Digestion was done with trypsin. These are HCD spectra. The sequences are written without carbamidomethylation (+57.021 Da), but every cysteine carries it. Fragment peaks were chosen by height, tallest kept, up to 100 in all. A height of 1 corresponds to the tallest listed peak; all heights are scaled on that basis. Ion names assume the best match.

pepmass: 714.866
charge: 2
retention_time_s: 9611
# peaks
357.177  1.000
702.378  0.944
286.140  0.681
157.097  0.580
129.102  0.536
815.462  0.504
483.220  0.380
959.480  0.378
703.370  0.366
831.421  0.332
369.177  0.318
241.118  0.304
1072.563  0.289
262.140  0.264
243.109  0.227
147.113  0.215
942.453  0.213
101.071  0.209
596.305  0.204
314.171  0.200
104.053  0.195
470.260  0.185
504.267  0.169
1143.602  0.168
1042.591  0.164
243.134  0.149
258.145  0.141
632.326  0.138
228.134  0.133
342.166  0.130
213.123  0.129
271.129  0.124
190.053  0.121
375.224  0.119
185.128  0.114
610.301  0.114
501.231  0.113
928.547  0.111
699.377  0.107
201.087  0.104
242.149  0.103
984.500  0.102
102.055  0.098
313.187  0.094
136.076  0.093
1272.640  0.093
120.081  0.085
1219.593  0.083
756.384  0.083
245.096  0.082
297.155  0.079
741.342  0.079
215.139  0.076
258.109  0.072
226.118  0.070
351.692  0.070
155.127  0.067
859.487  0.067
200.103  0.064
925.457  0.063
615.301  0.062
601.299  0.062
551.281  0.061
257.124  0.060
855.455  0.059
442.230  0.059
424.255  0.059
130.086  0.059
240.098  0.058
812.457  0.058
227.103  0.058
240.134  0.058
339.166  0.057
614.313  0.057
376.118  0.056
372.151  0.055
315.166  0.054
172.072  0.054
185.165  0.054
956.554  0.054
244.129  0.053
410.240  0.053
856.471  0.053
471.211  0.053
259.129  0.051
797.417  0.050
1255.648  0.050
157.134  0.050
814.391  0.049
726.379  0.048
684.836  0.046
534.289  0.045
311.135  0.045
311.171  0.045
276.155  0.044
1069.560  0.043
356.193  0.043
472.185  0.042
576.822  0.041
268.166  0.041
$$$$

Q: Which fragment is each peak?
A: immonium Q = 101.071, immonium E = 102.055, a1 = 129.102, y1-NH3 = 130.086, y1 = 147.113, b1 = 157.097, AL-CO internal = 157.134, AL internal = 185.128, QA internal = 200.103, EA internal = 201.087, EI-CO internal = 215.139, QE-H2O internal = 240.098, LQ internal = 242.149, EI internal = 243.134, y2-H2O = 244.129, QQ internal = 257.124, QE internal = 258.109, a2 = 258.145, y2 = 262.140, b2 = 286.140, ALQ internal = 313.187, EAL internal = 314.171, b3-H2O = 339.166, b3 = 357.177, y3 = 375.224, EALQ internal = 442.230, b4 = 470.260, y4 = 504.267, y5-H2O = 614.313, y5-NH3 = 615.301, y5 = 632.326, b6 = 726.379, b7 = 797.417, y7-NH3 = 814.391, y7 = 831.421, y8-NH3 = 942.453, y8 = 959.480, y9 = 1072.563, y10 = 1143.602, y11 = 1272.640

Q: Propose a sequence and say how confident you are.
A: (carb)-LEALQQAQEIDK, 0.90

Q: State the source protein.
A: Ribosome quality control complex subunit NEMF (NEMF, O60524), residues 334 to 345.

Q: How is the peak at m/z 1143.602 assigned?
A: Peak m/z 1143.602 -> y10: the last 10 residues (ALQQAQEIDK), charge 1+.